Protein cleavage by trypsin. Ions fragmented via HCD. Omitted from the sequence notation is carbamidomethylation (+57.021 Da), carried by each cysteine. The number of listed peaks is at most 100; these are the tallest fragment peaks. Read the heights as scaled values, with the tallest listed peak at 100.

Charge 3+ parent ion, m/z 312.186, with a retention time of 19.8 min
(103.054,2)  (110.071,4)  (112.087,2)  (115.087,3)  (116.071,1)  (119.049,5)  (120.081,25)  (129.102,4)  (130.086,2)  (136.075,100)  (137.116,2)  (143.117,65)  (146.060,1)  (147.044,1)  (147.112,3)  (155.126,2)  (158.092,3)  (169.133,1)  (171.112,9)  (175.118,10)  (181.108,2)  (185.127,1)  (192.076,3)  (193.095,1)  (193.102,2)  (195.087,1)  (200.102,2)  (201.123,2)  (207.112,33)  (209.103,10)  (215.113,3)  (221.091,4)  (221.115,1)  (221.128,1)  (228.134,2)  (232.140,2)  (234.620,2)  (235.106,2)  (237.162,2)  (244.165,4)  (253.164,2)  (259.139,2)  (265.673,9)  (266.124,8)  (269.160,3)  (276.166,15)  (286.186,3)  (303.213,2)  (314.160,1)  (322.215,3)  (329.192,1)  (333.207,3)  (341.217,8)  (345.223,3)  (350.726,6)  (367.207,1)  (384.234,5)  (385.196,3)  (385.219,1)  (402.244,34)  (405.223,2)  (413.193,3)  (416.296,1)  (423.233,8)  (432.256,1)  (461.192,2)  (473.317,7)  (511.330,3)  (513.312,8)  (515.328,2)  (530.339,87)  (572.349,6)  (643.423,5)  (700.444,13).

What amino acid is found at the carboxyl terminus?
Lysine, K.

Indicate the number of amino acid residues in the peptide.
The peptide is 9 residues long.

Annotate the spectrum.
147.112 -> y1 +K; 303.213 -> y2 +R; 416.296 -> y3 +L; 473.317 -> y4 +G; 237.162 -> y4++; 530.339 -> y5 +G; 265.673 -> y5++; 643.423 -> y6 +I; 322.215 -> y6++; 700.444 -> y7 +G; 350.726 -> y7++; 432.256 -> y8++ +Y; 235.106 -> b2 +AY; 129.102 -> y1-H2O; 130.086 -> y1-NH3; 286.186 -> y2-NH3; 513.312 -> y5-NH3; 207.112 -> a2; 143.117 -> int. GI-CO; 171.112 -> int. GI; 193.095 -> int. YG-CO; 221.091 -> int. YG; 228.134 -> int. GIG; 341.217 -> int. IGGL; 384.234 -> int. GGLR; 112.087 -> R-NH3 immonium; 136.075 -> Y immonium

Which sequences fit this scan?
AYGIGGLRK
Certainty: high, 99%
Other candidates: none close

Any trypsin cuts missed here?
1 skipped, after R8.

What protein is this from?
Zinc finger protein neuro-d4 (DPF1, Q92782), residues 173 to 181.

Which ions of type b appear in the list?
b2.